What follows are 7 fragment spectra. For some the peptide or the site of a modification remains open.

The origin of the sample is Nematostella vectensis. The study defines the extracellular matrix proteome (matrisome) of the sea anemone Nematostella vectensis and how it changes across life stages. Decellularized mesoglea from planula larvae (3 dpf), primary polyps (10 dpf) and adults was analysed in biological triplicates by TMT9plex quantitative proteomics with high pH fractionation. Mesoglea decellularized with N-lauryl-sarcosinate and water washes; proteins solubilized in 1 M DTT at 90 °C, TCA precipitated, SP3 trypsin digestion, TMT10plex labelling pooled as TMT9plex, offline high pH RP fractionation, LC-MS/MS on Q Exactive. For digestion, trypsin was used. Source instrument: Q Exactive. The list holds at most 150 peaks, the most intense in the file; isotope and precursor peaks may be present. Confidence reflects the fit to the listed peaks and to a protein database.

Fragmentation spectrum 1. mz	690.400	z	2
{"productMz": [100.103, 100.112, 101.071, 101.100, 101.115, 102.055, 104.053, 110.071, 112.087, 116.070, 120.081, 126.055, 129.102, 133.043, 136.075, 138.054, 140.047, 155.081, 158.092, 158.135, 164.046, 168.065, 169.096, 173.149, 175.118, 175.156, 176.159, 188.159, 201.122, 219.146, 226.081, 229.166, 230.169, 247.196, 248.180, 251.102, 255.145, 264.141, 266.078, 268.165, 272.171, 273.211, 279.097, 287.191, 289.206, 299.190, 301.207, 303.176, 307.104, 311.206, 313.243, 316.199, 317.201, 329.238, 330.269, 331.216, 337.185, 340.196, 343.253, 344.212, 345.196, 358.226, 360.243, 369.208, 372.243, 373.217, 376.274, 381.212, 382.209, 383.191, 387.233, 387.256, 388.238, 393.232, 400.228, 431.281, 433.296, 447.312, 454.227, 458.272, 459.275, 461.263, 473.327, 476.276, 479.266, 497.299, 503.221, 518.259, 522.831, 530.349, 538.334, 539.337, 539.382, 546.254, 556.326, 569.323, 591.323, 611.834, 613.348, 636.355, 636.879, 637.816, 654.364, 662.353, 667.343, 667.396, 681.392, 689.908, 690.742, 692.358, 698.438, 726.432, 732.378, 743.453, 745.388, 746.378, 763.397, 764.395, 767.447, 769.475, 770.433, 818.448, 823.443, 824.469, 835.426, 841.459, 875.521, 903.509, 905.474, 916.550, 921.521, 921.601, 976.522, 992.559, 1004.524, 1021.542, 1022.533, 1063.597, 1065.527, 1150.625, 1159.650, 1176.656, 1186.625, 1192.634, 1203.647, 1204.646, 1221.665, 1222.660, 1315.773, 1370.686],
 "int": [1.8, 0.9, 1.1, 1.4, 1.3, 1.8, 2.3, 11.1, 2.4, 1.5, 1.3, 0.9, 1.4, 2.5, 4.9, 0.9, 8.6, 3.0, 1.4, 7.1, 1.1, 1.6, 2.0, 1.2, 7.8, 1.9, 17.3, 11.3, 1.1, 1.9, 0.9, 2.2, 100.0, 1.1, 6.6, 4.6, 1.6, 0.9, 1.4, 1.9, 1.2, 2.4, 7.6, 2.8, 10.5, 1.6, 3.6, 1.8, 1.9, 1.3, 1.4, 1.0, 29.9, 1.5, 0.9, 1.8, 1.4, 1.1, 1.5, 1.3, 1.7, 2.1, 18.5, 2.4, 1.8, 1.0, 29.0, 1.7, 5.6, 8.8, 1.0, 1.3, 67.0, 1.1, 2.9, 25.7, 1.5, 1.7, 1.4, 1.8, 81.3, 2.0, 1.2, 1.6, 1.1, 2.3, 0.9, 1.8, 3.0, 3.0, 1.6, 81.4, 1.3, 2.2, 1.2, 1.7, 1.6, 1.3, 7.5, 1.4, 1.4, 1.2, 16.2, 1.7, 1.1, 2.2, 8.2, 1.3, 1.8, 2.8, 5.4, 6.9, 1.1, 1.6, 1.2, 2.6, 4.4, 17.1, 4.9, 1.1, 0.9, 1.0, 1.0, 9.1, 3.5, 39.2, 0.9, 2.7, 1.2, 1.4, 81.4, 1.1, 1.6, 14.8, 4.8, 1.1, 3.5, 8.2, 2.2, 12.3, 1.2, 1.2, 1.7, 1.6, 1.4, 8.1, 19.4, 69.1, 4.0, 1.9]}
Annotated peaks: {"376.274": "y1", "539.337": "y2", "767.447": "y4", "824.469": "y5", "921.521": "y6", "461.263": "y6^2", "992.559": "y7", "301.207": "b1", "388.238": "b2", "459.275": "b3", "556.326": "b4", "613.348": "b5", "841.459": "b7", "1004.524": "b8", "903.509": "y6-H2O", "823.443": "b7-H2O", "273.211": "a1", "360.243": "a2", "431.281": "a3", "976.522": "a8", "681.392": "p-H2O^2", "155.081": "int(PG)", "169.096": "int(AP)", "383.191": "int(PGEV)", "546.254": "int(PGEVY)", "102.055": "imm. E", "136.075": "imm. Y", "230.169": "intact tag"}
Leading candidate: [TMT6plex]-ASAPGEVYK[TMT6plex]
Reliability: 0.90
Mods: a TMT 6/10/11-plex tag on the N-terminus and a TMT 6/10/11-plex tag on K9 | Intensity explained: 57% | Residues the ladder does not order: E6-V7

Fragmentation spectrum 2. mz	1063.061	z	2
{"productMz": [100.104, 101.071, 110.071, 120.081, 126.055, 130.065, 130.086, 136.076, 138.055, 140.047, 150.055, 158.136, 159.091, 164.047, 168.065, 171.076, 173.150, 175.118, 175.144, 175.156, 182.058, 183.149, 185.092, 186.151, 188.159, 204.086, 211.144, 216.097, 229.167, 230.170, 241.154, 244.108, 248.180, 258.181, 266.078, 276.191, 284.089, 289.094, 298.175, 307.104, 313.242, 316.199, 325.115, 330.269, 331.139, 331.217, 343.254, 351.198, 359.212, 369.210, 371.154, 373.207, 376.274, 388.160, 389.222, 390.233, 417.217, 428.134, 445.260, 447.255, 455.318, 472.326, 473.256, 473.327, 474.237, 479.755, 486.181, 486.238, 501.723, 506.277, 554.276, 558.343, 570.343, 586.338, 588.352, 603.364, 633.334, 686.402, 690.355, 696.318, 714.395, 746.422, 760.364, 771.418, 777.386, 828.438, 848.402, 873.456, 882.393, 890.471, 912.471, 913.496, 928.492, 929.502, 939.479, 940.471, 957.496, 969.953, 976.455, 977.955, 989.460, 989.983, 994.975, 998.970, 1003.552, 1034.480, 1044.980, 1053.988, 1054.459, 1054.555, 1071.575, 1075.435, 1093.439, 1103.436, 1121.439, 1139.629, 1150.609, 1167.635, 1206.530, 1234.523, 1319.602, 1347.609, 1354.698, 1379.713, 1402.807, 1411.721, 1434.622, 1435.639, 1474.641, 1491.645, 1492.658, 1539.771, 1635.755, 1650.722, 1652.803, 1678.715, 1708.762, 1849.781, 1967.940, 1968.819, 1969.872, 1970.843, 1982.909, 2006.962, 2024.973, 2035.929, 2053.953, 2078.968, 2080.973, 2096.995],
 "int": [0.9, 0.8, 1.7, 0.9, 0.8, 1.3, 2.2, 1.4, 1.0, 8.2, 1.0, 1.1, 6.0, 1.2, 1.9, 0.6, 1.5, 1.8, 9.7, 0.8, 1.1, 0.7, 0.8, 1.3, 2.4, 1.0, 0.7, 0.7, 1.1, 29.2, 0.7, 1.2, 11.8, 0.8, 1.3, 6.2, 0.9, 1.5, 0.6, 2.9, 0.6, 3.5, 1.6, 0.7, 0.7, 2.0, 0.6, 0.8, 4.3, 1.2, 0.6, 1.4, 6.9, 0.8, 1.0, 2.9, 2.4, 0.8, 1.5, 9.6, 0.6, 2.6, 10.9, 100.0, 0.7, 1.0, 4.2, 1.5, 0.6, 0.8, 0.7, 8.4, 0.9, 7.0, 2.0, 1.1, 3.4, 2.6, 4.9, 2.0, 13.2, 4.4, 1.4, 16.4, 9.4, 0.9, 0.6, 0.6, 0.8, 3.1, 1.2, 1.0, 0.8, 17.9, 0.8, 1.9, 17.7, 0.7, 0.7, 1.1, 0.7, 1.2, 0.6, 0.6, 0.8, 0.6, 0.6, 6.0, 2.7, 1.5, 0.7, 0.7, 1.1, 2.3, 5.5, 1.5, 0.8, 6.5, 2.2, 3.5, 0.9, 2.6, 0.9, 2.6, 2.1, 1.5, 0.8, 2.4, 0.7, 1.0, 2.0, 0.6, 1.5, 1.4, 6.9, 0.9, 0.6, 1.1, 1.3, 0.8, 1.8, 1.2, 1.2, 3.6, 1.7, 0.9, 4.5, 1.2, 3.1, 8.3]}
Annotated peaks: {"376.274": "y1", "473.327": "y2", "588.352": "y3", "746.422": "y5", "479.755": "y7^2", "359.212": "b1", "473.256": "b2", "586.338": "b3", "714.395": "b4", "771.418": "b5", "957.496": "b6", "1054.555": "b7", "1167.635": "b8", "1379.713": "b10", "1652.803": "b13", "455.318": "y2-H2O", "570.343": "y3-H2O", "939.479": "b6-H2O", "940.471": "b6-NH3", "1150.609": "b8-NH3", "331.217": "a1", "445.260": "a2", "558.343": "a3", "686.402": "a4", "929.502": "a6", "183.149": "int(PL-CO)", "211.144": "int(PL)", "244.108": "int(GW)", "371.154": "int(PDSA)", "486.181": "int(PDSAD)", "101.071": "imm. Q", "159.091": "imm. W", "230.170": "intact tag"}
Leading candidate: [TMT6plex]-ENIQGWPLPDSADPK[TMT6plex]
Reliability: 0.90
Mods: a TMT 6/10/11-plex tag on the N-terminus and a TMT 6/10/11-plex tag on K15 | Intensity explained: 56% | Residues the ladder does not order: P9-D10, S11-A12

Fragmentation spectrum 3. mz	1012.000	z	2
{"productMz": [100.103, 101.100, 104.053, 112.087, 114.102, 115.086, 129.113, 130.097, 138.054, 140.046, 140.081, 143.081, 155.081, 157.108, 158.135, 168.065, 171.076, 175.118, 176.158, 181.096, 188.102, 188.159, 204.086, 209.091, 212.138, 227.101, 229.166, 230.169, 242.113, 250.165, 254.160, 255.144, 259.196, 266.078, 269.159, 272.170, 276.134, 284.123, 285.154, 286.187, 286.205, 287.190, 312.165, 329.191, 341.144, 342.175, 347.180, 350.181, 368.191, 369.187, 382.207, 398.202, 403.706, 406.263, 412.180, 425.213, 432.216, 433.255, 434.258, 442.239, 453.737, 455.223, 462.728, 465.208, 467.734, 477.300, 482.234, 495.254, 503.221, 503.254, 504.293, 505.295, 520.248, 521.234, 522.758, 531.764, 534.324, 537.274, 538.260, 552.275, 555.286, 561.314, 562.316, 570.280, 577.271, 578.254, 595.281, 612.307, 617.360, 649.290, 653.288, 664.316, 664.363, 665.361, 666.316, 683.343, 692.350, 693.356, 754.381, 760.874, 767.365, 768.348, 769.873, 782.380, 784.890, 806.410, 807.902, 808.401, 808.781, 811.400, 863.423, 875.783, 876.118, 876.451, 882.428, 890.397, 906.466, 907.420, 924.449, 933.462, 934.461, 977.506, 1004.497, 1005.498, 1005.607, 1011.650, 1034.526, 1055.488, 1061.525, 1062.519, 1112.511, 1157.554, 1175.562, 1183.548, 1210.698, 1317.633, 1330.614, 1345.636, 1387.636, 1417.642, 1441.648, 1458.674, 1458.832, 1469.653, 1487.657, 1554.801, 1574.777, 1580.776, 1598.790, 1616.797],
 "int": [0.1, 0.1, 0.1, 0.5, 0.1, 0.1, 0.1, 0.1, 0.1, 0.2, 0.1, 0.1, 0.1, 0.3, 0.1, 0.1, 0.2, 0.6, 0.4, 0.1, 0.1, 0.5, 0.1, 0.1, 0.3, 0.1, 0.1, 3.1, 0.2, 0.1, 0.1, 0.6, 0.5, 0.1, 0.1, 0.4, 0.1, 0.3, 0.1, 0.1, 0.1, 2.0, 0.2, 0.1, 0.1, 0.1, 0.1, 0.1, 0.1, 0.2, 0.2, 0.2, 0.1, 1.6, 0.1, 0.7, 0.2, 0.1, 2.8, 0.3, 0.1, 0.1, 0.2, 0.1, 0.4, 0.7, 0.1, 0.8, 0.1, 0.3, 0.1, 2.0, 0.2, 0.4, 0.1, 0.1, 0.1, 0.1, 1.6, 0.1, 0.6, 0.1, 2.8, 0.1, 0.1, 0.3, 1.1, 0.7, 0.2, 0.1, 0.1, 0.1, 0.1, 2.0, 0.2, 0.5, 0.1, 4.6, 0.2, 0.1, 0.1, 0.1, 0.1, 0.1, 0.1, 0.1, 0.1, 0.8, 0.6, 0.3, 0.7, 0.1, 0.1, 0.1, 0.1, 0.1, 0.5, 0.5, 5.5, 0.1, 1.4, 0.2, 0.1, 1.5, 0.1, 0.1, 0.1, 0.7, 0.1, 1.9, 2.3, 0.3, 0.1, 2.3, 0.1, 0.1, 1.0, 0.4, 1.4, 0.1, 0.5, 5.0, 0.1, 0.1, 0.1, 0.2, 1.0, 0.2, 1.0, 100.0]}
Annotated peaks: none made
Leading candidate: no peptide assigned

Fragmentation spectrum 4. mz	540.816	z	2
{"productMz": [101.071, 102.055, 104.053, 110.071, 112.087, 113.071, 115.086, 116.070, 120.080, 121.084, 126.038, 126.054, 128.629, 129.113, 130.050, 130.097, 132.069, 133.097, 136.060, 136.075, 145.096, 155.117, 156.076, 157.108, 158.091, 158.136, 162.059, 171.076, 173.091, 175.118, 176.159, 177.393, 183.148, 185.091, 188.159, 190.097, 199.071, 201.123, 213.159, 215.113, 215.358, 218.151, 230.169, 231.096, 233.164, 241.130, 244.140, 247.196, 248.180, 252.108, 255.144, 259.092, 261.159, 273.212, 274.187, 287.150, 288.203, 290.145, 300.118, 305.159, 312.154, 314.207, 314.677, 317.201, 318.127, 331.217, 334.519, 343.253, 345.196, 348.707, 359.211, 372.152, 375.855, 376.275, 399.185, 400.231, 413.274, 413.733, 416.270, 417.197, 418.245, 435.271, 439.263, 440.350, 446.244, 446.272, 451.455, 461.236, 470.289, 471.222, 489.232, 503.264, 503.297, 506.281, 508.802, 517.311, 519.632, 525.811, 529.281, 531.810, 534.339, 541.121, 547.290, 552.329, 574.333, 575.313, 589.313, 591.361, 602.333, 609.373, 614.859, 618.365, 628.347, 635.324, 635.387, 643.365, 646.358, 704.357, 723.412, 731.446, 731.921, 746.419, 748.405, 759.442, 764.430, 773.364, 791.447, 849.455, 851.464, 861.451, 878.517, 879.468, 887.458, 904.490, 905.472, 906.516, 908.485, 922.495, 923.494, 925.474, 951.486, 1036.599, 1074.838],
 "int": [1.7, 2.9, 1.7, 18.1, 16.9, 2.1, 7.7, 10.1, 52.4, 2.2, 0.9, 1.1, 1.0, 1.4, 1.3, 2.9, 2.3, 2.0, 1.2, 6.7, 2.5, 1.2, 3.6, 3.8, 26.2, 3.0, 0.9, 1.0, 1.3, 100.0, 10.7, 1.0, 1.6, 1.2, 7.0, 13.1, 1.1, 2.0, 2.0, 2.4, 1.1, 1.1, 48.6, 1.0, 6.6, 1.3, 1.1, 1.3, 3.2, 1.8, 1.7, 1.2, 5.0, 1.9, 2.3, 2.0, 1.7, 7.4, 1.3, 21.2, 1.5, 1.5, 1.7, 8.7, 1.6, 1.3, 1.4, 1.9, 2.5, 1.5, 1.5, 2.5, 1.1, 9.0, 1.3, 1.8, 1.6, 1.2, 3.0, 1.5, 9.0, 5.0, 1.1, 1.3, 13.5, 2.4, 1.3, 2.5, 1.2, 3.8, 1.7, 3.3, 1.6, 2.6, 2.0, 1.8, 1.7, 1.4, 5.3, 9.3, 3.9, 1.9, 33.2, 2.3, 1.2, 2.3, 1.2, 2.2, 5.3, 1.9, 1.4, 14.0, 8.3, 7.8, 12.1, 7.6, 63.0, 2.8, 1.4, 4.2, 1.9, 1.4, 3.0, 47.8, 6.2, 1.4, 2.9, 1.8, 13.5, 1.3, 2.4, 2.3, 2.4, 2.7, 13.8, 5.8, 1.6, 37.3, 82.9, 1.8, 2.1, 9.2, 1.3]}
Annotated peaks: {"175.118": "y1", "435.271": "y3", "534.339": "y4", "635.387": "y5", "764.430": "y6", "317.201": "b1", "446.244": "b2", "547.290": "b3", "646.358": "b4", "759.442": "b5", "906.516": "b6", "157.108": "y1-H2O", "158.091": "y1-NH3", "305.159": "y2-NH3", "517.311": "y4-NH3", "618.365": "y5-NH3", "746.419": "y6-H2O", "529.281": "b3-H2O", "628.347": "b4-H2O", "418.245": "a2", "731.446": "a5", "878.517": "a6", "531.810": "p-H2O^2", "201.123": "int(TV)", "213.159": "int(VL)", "231.096": "int(ET)", "233.164": "int(LF-CO)", "261.159": "int(LF)", "314.207": "int(TVL)", "102.055": "imm. E", "112.087": "imm. R-NH3", "120.080": "imm. F", "129.113": "imm. R", "230.169": "intact tag", "121.084": "imm. F iso1"}
Leading candidate: [TMT6plex]-SETVLFR
Reliability: 0.85
Alternative assignments: something else (prob. 0.15)
Mods: a TMT 6/10/11-plex tag on the N-terminus | Intensity explained: 56% | Protein: Gelsolin-like domain-containing protein (NEMVEDRAFT_v1g221469, A7T2N1) | Residues the ladder does not order: none

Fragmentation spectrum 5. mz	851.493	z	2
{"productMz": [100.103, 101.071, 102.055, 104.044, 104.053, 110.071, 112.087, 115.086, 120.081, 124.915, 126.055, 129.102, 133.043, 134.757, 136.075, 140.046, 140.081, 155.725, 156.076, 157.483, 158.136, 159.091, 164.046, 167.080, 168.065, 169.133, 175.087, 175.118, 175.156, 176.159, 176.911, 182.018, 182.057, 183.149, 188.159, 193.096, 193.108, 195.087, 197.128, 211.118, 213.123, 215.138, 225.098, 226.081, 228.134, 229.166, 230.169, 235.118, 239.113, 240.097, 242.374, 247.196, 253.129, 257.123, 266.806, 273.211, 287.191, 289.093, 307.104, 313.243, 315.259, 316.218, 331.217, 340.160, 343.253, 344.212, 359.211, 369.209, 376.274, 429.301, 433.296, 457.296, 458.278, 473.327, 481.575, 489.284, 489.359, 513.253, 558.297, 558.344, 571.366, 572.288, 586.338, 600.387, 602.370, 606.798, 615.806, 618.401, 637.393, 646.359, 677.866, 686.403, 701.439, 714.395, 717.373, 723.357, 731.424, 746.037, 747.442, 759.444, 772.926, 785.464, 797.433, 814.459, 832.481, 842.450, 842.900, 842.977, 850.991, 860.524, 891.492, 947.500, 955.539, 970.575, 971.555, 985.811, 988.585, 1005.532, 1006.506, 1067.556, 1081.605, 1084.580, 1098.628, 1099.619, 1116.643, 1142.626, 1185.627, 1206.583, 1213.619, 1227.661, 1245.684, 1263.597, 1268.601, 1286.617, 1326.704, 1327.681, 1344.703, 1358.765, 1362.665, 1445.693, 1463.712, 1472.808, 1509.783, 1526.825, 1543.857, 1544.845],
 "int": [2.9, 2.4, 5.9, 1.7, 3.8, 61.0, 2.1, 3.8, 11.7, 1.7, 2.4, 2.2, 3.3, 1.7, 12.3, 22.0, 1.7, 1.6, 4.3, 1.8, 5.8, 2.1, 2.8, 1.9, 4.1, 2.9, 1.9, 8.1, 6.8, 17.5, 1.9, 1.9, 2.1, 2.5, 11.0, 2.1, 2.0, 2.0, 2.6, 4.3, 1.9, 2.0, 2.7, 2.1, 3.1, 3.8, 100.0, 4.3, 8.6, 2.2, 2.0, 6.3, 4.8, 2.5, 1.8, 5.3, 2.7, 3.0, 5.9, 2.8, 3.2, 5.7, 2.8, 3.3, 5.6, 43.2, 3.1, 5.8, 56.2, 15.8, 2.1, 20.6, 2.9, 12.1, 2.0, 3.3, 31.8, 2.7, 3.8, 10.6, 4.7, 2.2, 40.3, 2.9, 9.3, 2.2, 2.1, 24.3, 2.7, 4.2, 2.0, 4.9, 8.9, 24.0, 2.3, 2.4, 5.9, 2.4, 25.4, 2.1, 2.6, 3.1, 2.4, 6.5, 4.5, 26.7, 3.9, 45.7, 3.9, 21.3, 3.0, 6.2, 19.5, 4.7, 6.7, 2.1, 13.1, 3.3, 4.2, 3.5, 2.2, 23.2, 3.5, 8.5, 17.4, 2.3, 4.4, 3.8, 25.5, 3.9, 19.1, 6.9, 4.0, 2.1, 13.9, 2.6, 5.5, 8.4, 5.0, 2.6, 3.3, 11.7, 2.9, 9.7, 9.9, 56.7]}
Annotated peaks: {"376.274": "y1", "489.359": "y2", "618.401": "y3", "747.442": "y4", "1245.684": "y8", "1358.765": "y9", "344.212": "b1", "457.296": "b2", "955.539": "b6", "1084.580": "b7", "1213.619": "b8", "1326.704": "b9", "600.387": "y3-H2O", "1067.556": "b7-NH3", "316.218": "a1", "429.301": "a2", "1185.627": "a8", "842.977": "p-NH3^2", "101.071": "imm. Q", "102.055": "imm. E", "230.169": "intact tag"}
Leading candidate: [TMT6plex]-NLLQEQEELK[TMT6plex]
Reliability: 0.75
Alternative assignments: something else (prob. 0.25)

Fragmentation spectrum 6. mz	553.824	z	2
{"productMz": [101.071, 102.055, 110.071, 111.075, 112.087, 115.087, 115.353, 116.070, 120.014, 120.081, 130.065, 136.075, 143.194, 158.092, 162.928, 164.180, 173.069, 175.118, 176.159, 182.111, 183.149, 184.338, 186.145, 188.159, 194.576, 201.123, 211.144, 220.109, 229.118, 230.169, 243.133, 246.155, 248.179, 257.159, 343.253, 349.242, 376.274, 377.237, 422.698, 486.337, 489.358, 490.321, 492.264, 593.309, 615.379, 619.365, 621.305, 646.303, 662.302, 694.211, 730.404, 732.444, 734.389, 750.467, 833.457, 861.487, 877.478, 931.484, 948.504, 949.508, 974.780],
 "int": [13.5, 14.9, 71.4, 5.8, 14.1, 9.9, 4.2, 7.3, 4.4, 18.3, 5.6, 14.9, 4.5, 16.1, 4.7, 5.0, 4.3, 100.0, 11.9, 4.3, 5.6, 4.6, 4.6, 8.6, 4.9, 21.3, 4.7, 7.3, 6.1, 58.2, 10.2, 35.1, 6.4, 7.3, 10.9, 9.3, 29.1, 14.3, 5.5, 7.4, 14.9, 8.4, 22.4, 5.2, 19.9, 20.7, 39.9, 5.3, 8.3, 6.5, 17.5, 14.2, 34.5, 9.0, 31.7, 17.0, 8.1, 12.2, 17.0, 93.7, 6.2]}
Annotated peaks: {"175.118": "y1", "486.337": "y4", "615.379": "y5", "730.404": "y6", "377.237": "b1", "492.264": "b2", "621.305": "b3", "734.389": "b4", "833.457": "b5", "158.092": "y1-NH3", "257.159": "y2-NH3", "349.242": "a1", "593.309": "a3", "102.055": "imm. E", "112.087": "imm. R-NH3", "120.081": "imm. F", "230.169": "intact tag"}
Leading candidate: [TMT6plex]-FDELVVR
Reliability: 0.90
Mods: a TMT 6/10/11-plex tag on the N-terminus | Intensity explained: 43% | Protein: snRNA-activating protein complex subunit 3 (NEMVEDRAFT_v1g91986, A7RSE4) | Residues the ladder does not order: none

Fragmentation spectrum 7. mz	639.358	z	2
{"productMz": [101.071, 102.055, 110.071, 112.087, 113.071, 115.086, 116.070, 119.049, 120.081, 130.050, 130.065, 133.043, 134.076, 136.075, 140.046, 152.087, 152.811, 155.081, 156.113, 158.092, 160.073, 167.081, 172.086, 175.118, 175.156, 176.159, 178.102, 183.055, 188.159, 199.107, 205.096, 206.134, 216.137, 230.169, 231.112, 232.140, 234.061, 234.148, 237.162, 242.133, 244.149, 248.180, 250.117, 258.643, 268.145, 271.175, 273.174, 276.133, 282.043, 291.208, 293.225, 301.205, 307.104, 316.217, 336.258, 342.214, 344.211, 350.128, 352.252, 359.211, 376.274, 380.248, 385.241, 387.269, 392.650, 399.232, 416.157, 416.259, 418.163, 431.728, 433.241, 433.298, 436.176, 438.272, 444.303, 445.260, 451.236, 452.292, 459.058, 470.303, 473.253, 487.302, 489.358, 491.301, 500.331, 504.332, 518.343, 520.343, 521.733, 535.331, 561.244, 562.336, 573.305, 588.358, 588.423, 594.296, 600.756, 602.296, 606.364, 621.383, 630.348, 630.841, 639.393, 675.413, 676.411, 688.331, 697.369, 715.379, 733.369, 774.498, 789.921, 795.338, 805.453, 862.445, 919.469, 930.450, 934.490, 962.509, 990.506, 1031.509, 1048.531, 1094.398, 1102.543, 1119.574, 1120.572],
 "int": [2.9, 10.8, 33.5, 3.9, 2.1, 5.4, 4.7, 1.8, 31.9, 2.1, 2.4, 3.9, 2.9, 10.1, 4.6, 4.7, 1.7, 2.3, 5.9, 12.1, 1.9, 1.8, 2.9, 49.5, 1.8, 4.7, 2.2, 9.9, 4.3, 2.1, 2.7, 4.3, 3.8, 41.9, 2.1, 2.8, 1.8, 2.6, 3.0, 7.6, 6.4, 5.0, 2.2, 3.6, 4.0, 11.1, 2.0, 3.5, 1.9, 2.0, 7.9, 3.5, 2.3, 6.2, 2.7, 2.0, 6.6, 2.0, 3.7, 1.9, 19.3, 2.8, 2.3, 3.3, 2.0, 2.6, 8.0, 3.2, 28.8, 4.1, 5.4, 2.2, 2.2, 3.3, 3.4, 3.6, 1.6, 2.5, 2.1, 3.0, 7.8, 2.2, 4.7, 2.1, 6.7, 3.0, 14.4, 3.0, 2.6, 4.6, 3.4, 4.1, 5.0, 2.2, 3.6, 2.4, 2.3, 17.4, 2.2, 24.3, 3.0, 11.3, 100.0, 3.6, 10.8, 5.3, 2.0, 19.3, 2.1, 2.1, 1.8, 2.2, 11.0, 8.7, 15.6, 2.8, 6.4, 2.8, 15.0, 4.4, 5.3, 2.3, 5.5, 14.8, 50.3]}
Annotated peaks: {"175.118": "y1", "416.259": "y4", "676.411": "y6", "805.453": "y7", "934.490": "y8", "344.211": "b1", "473.253": "b2", "602.296": "b3", "715.379": "b4", "862.445": "b5", "919.469": "b6", "990.506": "b7", "158.092": "y1-NH3", "271.175": "y2-NH3", "342.214": "y3-NH3", "399.232": "y4-NH3", "697.369": "b4-H2O", "316.217": "a1", "445.260": "a2", "962.509": "a7", "630.348": "p-H2O^2", "630.841": "p-NH3^2", "276.133": "int(FGA)", "102.055": "imm. E", "112.087": "imm. R-NH3", "120.081": "imm. F", "230.169": "intact tag"}
Leading candidate: [TMT6plex]-NEELFGALR
Reliability: 0.98
Mods: a TMT 6/10/11-plex tag on the N-terminus | Intensity explained: 35% | Residues the ladder does not order: none